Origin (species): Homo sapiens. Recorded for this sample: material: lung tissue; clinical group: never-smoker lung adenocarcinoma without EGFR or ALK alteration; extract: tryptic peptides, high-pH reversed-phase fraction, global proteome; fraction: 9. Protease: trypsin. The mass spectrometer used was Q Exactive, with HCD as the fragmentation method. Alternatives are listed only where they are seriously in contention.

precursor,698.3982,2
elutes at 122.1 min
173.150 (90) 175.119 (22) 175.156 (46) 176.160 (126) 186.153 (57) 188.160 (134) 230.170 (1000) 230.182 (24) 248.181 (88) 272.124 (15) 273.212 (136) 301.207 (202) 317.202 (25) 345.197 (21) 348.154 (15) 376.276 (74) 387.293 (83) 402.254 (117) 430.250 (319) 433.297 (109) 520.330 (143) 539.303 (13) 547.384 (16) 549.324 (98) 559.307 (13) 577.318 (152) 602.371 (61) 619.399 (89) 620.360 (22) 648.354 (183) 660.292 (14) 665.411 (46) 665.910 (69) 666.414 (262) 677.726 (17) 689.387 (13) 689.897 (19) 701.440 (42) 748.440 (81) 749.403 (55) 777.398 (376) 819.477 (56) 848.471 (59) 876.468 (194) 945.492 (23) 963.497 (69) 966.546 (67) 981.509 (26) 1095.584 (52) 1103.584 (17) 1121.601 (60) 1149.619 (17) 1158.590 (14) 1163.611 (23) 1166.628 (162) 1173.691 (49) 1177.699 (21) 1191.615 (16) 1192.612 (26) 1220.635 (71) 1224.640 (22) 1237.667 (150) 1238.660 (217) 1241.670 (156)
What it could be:
1) [TMT6plex]-SMTVEVSGK[TMT6plex]: 0.99
Calculated mass: 1394.7845 Da; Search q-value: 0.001; From protein: Isoform 4 of Pregnancy-specific beta-1-glycoprotein 1 (PSG1, P11464-4); Species: Homo sapiens; Stretches of unproven order: M2-V4
What each peak is: 230.17 (whole tag), 317.20 (b1), 376.28 (y1), 433.30 (y2), 520.33 (y3), 602.37 (y4-NH3), 619.40 (y4), 620.36 (a4), 648.35 (b4), 689.39 (p-H2O²⁺), 748.44 (y5), 749.40 (a5), 777.40 (b5), 848.47 (a6), 876.47 (b6), 945.49 (b7-H2O), 963.50 (b7)